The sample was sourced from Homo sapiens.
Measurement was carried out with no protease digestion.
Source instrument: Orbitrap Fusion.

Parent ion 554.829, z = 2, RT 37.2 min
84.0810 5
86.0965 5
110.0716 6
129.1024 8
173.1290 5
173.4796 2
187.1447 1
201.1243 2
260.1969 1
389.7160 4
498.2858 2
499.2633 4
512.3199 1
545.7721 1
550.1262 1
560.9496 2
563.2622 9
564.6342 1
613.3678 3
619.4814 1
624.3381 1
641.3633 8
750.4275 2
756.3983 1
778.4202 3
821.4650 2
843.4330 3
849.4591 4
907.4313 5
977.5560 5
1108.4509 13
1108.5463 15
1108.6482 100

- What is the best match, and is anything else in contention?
  1) RLLEEHAKL: firm, 98%

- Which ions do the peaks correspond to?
  260.20 y2, 512.32 b4, 641.36 b5, 778.42 b6, 389.72 b6 2+, 849.46 b7, 977.56 b8, 624.34 b5-NH3, 613.37 a5, 750.43 a6, 821.47 a7, 1108.65 precursor, 84.08 K-NH3 immonium, 86.10 L/I immonium, 110.07 H immonium

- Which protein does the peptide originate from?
  B-cell receptor-associated protein 31 (BCAP31, P51572), residues 225 to 233.